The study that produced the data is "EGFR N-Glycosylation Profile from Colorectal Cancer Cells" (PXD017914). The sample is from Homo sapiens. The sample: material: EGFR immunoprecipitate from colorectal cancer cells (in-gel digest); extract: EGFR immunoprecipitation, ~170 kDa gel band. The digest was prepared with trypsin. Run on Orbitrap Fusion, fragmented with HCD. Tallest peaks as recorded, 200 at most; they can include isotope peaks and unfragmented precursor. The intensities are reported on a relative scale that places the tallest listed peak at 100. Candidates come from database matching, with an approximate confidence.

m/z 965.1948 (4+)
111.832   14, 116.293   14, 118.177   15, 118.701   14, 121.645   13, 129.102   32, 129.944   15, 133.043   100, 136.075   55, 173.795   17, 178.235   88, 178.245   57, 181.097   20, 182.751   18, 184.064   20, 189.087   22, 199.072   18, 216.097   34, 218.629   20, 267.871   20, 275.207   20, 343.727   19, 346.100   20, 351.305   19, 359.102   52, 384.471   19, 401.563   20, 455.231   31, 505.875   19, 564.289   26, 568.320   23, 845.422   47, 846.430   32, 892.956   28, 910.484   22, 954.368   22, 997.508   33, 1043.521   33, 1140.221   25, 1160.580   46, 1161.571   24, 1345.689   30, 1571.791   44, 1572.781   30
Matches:
1) DTC[Carbamidomethyl]PPLM[Oxidation]LYNPTTYQM[Oxidation]DVNPEGKYSFGATC[Carbamidomethyl]VKK, probability 60%
Precursor neutral mass: 3856.750 Da
Ions assigned: [(133.043, "imm(C(cam))"), (136.075, "imm(Y)"), (359.102, "b(3)-H2O"), (1160.580, "y(10)"), (1571.791, "y(14)"), (997.508, "y(9)"), (129.102, "y(1)-H2O"), (455.231, "internal PPLM[Oxidation]"), (1345.689, "y(12)"), (1572.781, "y(14) isotope"), (892.956, "y(16)++"), (568.320, "internal PPLM[Oxidation]L"), (910.484, "y(8)"), (189.087, "a(2)"), (275.207, "y(2)"), (199.072, "b(2)-H2O")]